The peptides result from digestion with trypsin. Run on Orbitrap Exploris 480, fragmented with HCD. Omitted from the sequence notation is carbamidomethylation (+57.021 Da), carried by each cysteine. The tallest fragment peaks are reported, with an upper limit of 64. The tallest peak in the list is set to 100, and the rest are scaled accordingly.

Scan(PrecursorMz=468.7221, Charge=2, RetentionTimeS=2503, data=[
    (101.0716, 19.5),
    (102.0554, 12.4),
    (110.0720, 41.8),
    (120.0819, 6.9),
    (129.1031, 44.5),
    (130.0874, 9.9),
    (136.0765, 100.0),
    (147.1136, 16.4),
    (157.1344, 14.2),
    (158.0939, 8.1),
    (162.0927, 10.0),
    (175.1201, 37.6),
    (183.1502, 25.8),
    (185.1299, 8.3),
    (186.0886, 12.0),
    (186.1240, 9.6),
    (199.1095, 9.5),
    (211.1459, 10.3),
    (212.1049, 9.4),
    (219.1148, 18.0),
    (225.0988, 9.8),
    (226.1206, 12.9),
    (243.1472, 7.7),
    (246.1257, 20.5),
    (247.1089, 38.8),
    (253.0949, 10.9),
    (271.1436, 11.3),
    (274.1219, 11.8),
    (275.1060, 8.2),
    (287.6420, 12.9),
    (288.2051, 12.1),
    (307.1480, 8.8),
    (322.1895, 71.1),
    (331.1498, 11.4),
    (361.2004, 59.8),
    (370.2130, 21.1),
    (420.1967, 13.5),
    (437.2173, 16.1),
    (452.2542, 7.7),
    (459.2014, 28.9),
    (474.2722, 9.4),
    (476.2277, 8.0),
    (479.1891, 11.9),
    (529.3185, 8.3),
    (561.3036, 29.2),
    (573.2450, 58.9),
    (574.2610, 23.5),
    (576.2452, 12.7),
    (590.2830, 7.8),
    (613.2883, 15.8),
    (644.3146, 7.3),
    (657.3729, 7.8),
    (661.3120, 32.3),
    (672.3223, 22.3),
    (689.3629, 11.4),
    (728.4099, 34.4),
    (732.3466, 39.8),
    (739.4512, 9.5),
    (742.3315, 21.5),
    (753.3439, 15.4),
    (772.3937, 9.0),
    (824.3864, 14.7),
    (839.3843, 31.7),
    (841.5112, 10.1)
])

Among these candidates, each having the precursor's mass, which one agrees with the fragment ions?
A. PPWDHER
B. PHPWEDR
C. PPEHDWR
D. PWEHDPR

Choice C, PPEHDWR.

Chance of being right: 99%
Peak labels: immonium E at 102.0554, immonium H at 110.0720, y1-NH3 at 158.0939, y1 at 175.1201, y4(2+) at 307.1480, y2 at 361.2004, y6(2+) at 420.1967, y3-NH3 at 459.2014, y3 at 476.2277, internal-PEHD at 479.1891, b5 at 576.2452, y4 at 613.2883, y5 at 742.3315, y6 at 839.3843